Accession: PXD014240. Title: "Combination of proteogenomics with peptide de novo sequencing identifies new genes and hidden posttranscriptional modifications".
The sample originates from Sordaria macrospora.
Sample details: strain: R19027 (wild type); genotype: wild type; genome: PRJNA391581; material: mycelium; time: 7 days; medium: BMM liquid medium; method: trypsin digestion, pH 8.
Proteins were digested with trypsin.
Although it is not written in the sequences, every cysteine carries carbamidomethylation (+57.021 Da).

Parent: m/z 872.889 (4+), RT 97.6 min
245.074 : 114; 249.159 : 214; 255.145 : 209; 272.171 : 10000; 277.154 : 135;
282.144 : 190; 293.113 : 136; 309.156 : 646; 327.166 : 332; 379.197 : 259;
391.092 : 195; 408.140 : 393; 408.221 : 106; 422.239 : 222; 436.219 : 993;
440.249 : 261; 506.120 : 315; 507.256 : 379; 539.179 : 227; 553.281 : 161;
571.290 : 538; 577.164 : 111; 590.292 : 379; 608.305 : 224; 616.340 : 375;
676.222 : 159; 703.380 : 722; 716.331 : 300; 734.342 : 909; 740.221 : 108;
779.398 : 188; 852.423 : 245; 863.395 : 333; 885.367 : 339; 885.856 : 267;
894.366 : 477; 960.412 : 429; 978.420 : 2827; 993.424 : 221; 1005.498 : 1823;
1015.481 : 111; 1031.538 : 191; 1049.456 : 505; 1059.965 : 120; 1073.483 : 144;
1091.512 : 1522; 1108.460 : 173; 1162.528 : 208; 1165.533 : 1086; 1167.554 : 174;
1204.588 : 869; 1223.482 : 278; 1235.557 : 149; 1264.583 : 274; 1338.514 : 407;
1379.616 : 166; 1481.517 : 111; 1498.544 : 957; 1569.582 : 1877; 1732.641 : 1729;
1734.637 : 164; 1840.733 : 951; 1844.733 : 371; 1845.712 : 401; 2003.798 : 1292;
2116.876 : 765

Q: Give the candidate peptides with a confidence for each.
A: (-17.03)-QVAPGATLMYEDILYACDDDVCPEYTKDPR (99%)

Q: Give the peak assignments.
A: 245.074 = int(ED), 249.159 = int(LY-CO), 255.145 = y_2-NH3+, 272.171 = y_2+, 277.154 = int(LY), 282.144 = b_3+, 293.113 = int(YE), 327.166 = int(PGAT), 379.197 = b_4+, 391.092 = int(CDD), 408.140 = int(YED), 408.221 = a_5+, 436.219 = b_5+, 440.249 = int(PGATL), 506.120 = int(CDDD), 507.256 = b_6+, 539.179 = int(MYED), 571.290 = int(PGATLM), 590.292 = b_7-H2O+, 608.305 = b_7+, 616.340 = y_5+, 703.380 = b_8-H2O+, 779.398 = y_6+, 852.423 = b_9+, 885.367 = y_14++, 1005.498 = y_8+, 1015.481 = b_10+, 1165.533 = y_9+, 1264.583 = y_10+, 1379.616 = y_11+, 1840.733 = y_15+, 2003.798 = y_16+, 2116.876 = y_17+

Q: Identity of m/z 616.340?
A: m/z 616.340 represents y_5+, namely the last 5 residues (TKDPR), charge 1+.